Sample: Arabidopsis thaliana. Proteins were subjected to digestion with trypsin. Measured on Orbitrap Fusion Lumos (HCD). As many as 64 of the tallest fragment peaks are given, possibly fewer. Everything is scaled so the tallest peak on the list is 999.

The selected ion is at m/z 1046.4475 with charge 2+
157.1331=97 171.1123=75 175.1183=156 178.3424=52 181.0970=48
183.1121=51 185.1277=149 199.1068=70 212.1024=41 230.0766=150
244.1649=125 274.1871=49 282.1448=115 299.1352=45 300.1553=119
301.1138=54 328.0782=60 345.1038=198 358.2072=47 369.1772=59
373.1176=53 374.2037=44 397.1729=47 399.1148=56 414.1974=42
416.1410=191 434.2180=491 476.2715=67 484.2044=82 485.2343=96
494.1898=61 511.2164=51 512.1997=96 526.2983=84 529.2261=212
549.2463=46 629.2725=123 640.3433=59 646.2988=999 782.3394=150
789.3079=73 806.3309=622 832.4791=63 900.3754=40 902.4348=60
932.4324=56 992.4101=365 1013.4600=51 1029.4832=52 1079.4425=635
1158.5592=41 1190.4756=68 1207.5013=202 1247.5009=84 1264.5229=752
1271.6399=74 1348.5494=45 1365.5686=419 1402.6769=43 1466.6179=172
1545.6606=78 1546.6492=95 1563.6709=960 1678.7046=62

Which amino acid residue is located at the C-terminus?
Arginine (R).

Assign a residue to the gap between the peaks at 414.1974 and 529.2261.
The residue matching the gap of 115.0287 is aspartate (D), residue mass 115.0269.

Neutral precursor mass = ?
The neutral mass is 2090.880 Da, from (m/z − 1.00728) × 2.

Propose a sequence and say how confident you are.
LADNDPTTGQSWC[+57.0215]PDC[+57.0215]VR
Reliability: confident

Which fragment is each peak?
157.13  a2+
171.11  PT-CO internal
175.12  y1+
181.10  PT-H2O internal
185.13  b2+
199.11  PT internal
230.08  DN internal
274.19  y2+
282.14  b3-H2O+
300.16  b3+
301.11  ADN internal
345.10  DND internal
373.12  C[+57.0215]PD internal
397.17  b4-NH3+
414.20  b4+
416.14  ADND internal
434.22  y3+
485.23  PTTGQ internal
511.22  b5-H2O+
512.20  b5-NH3+
529.23  b5+
549.25  y4+
629.27  y5-NH3+
646.30  y5+
782.34  y13++
789.31  y6-NH3+
806.33  y6+
992.41  y7+
1013.46  b10+
1079.44  y8+
1190.48  y9-NH3+
1207.50  y9+
1247.50  y10-NH3+
1264.52  y10+
1348.55  y11-NH3+
1365.57  y11+
1466.62  y12+
1545.66  y13-H2O+
1546.65  y13-NH3+
1563.67  y13+
1678.70  y14+